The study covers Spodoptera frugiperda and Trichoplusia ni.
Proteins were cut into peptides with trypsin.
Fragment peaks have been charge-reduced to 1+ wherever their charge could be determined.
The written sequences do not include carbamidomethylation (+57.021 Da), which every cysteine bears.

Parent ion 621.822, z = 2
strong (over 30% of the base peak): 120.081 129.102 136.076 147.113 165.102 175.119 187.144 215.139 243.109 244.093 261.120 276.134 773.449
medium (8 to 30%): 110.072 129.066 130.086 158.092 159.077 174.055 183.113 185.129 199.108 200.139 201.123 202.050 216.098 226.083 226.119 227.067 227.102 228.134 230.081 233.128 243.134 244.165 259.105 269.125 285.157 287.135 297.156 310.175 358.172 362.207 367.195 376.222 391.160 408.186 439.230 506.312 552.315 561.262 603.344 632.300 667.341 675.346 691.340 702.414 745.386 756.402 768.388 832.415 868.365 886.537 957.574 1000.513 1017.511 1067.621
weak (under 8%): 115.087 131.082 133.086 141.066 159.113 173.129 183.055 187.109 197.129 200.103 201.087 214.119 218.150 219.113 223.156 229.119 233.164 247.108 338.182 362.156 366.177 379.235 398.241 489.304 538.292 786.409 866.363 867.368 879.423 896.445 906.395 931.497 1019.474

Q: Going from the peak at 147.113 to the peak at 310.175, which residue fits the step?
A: The separation is 163.062, consistent with tyrosine (Y) at residue mass 163.063.

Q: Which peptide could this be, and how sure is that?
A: LEPEVHLDYK [98%]

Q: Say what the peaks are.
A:
215.139  a2
136.076  imm Y
129.102  y1-H2O
147.113  y1
310.175  y2
1000.513  y8
110.072  imm H
130.086  y1-NH3
243.134  b2
756.402  y6-H2O
675.346  y5
538.292  y4
338.182  y5^2+

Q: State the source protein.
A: Interleukin enhancer-binding factor 2 homolog (LOC118278802, A0A9R0E6X0, Spodoptera frugiperda), residues 195 to 204 (not unique: other genes encoding it, 1).

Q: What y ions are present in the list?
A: y1, y2, y4, y5 and y8.